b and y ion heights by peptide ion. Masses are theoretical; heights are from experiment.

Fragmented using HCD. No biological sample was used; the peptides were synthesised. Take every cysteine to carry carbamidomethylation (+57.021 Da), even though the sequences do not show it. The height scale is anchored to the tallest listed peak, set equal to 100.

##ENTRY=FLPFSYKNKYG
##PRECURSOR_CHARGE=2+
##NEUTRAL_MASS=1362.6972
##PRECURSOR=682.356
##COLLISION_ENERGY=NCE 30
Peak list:
1103.552|23 [y9]
1006.499|8 [y8]
859.431|16 [y7]
772.399|4 [y6]
644.840|1 [b10²⁺]
609.336|8 [y5]
608.822|5 [y10²⁺]
552.280|100 [y9²⁺]
503.753|5 [y8²⁺]
481.241|3 [y4]
430.219|2 [y7²⁺]
367.198|3 [y3]
358.213|1 [b3]
261.160|13 [b2]
239.103|8 [y2]

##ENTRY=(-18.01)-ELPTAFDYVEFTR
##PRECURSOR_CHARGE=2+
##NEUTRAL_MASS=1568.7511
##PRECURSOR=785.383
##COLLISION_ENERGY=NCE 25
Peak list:
1248.589|4 [y10]
1147.542|14 [y9]
1076.505|51 [y8]
1018.488|3 [b9]
929.436|49 [y7]
919.420|5 [b8]
814.409|17 [y6]
756.356|7 [b7]
673.325|100 [y11²⁺]
651.346|14 [y5]
641.329|12 [b6]
552.278|23 [y4]
494.261|30 [b5]
423.235|23 [y3]
322.176|4 [b3]
276.167|8 [y2]
175.119|7 [y1]

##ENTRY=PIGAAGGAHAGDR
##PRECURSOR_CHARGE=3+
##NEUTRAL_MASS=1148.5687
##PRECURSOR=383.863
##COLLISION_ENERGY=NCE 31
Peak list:
939.439|14 [y11]
811.381|39 [y9]
740.343|76 [y8]
683.322|28 [y7]
626.300|22 [y6]
555.263|62 [y5]
526.765|10 [y12²⁺]
470.223|59 [y11²⁺]
441.712|23 [y10²⁺]
418.204|100 [y4]
406.194|86 [y9²⁺]
370.675|77 [y8²⁺]
347.167|49 [y3]
342.165|28 [y7²⁺]
339.203|4 [b4]
313.654|11 [y6²⁺]
278.135|70 [y5²⁺]
268.166|14 [b3]
211.144|21 [b2]
175.119|75 [y1]

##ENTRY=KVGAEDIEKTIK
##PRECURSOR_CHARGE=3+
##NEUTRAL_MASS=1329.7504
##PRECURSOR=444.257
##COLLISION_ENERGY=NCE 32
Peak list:
1103.594|14 [y10]
1046.573|3 [y9]
975.536|21 [y8]
970.520|3 [b9]
846.493|41 [y7]
842.425|10 [b8]
731.466|28 [y6]
713.383|10 [b7]
618.382|97 [y5]
601.835|38 [y11²⁺]
600.299|76 [b6]
592.830|7 [b11²⁺]
552.301|100 [y10²⁺]
536.288|10 [b10²⁺]
523.790|24 [y9²⁺]
489.340|59 [y4]
488.271|24 [y8²⁺]
485.272|17 [b5]
423.750|17 [y7²⁺]
366.237|34 [y6²⁺]
361.245|59 [y3]
356.229|17 [b4]
260.197|31 [y2]
245.173|7 [y4²⁺]
228.171|17 [b2]
147.113|100 [y1]

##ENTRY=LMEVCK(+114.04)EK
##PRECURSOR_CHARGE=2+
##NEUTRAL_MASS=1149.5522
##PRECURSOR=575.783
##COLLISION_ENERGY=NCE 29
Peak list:
1037.475|23 [y7]
1004.454|1 [b7]
906.435|100 [y6]
777.392|44 [y5]
678.324|44 [y4]
519.241|14 [y7²⁺]
518.293|12 [y3]
473.243|2 [b4]
453.721|2 [y6²⁺]
389.200|2 [y5²⁺]
374.174|21 [b3]
339.666|1 [y4²⁺]
276.155|3 [y2]
245.132|32 [b2]
147.113|4 [y1]

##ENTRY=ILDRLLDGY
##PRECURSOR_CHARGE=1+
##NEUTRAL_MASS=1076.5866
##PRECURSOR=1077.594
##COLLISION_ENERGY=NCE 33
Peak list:
896.520|3 [b8]
851.426|3 [y7]
839.499|100 [b7]
736.399|21 [y6]
724.472|4 [b6]
611.388|2 [b5]
498.303|14 [b4]
342.202|4 [b3]
227.175|7 [b2]